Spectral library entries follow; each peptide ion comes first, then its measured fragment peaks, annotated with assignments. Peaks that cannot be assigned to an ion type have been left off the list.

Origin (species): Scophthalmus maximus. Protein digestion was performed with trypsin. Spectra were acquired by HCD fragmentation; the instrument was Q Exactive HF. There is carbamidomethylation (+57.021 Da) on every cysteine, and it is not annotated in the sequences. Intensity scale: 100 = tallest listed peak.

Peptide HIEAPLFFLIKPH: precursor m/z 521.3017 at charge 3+
120.081,100 "imm. F";
661.366,38 "b6";
253.130,36 "y2";
451.228,28 "b4";
808.436,22 "b7";
607.392,17 "y5";
494.310,17 "y4";
754.460,14 "y6";
110.071,14 "imm. H";
156.077,11 "y1";
381.225,10 "y3";
251.150,9 "b2";
235.119,8 "y2-H2O";
955.506,7 "b8";
274.646,7 "b5^2";
261.161,7 "int(LF)";
223.156,7 "a2";
377.733,6 "y6^2";
233.164,6 "int(LF-CO)";
901.526,6 "y7";
304.200,5 "y5^2";
242.187,5 "int(IK)";
633.369,4 "a6";
780.439,4 "a7";
267.150,4 "int(FF-CO)";
548.284,3 "b5";
408.229,3 "int(LFF)";
404.722,3 "b7^2";
295.146,3 "int(FF)";
199.180,3 "int(LI-CO)";
380.193,3 "b3";
374.244,2 "int(FLI)";
362.181,2 "b3-H2O";
927.514,2 "a8";
226.156,1 "int(KP)";
227.175,1 "int(LI)";
358.214,1 "int(PLF)";
247.659,1 "y4^2"
Confidence in the match: confident

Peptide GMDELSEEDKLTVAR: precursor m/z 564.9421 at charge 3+
752.879,100 "y13^2";
161.074,74 "a2";
574.303,63 "y10^2";
630.844,53 "y11^2";
1147.598,27 "y10";
695.368,22 "y12^2";
189.069,22 "b2";
446.272,20 "y4";
931.522,18 "y8";
175.119,16 "y1";
802.483,16 "y7";
304.096,14 "b3";
559.356,13 "y5";
686.358,13 "y12-H2O^2";
1060.567,12 "y9";
744.372,11 "y13-NH3^2";
743.871,11 "y13-H2O^2";
687.451,11 "y6";
530.784,10 "y9^2";
358.163,7 "int(DEL)";
246.155,7 "y2";
466.263,7 "y8^2"
Confidence in the match: confident

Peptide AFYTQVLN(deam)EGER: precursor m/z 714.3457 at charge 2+
718.336,100 "y6";
136.076,93 "imm. Y";
120.081,84 "imm. F";
605.250,70 "y5";
817.402,67 "y7";
1046.515,57 "y9";
490.226,51 "y4";
175.119,50 "y1";
219.113,45 "b2";
191.118,45 "a2";
945.464,43 "y8";
213.160,32 "int(VL)";
1209.568,24 "y10";
705.854,17 "prec-H2O^2 isotope";
928.444,17 "y8-NH3";
361.184,16 "y3";
237.125,15 "int(YT-CO)";
265.119,14 "int(YT)";
705.346,13 "prec-H2O^2";
230.115,12 "int(TQ)";
382.177,12 "b3";
710.352,11 "b6";
596.281,11 "y10-H2O^2"
Confidence in the match: confident

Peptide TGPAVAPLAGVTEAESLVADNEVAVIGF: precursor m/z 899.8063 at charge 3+
497.272,100 "b6";
426.235,93 "b5";
223.108,87 "y2";
166.086,73 "y1";
336.192,52 "y3";
934.537,50 "b11";
479.261,45 "b6-H2O";
1433.728,40 "b16-H2O";
120.081,40 "imm. F";
171.113,37 "int(AV)";
778.448,35 "b9";
1164.624,24 "b13";
327.166,24 "b4";
1035.583,18 "b12";
707.410,17 "b8";
1235.665,17 "b14";
408.223,17 "b5-H2O";
469.278,16 "a6";
430.156,16 "int(ADNE)";
1364.706,15 "b15";
835.466,15 "b10";
1451.733,14 "b16";
213.160,13 "int(LV)";
185.165,12 "int(LV-CO)";
1564.815,12 "b17";
343.160,12 "int(NEV)";
244.093,10 "int(NE)";
1546.819,10 "b17-H2O"
Confidence in the match: confident

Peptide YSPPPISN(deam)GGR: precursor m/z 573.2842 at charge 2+
448.235,100 "y9^2";
399.709,58 "y8^2";
701.357,26 "y7";
798.410,23 "y8";
895.464,10 "y9";
351.182,10 "y7^2";
136.076,7 "imm. Y";
289.163,6 "y3";
223.108,6 "a2";
195.113,5 "int(PP)";
491.219,5 "y5";
167.118,3 "int(PP-CO)";
607.307,3 "int(PPPISN(deam))";
183.149,2 "int(PI-CO)";
185.092,2 "int(SP)";
251.103,2 "b2";
404.190,2 "y4";
439.232,2 "y9-H2O^2";
157.097,2 "int(SP-CO)";
604.302,2 "y6";
211.144,1 "int(PI)";
780.397,1 "y8-H2O";
445.203,1 "b4"
Confidence in the match: confident